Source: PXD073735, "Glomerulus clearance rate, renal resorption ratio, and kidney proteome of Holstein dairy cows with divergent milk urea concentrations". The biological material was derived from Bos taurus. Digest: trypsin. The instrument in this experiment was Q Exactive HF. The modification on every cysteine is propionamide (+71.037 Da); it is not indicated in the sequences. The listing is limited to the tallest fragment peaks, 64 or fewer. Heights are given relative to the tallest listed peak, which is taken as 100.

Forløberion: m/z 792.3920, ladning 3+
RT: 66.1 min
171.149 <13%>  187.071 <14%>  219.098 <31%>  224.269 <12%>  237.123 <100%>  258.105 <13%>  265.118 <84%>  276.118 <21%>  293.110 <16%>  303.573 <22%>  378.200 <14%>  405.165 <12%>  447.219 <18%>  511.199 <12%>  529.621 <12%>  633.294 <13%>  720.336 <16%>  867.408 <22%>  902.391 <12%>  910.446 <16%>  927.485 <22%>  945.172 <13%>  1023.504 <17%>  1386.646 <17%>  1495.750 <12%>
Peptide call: TYLSEGPYYVKPISTTAVEGAE, probability 60%; alternatively anything else, probability 40%
Precursor neutral mass: 2374.154 Da
Peaks accounted for:
219.098  y(2)
276.118  y(3)
405.165  y(4)
265.118  b(2)
378.200  b(3)
258.105  y(3)-H2O
447.219  b(4)-H2O
633.294  b(6)-H2O
237.123  a(2)
187.071  EG internal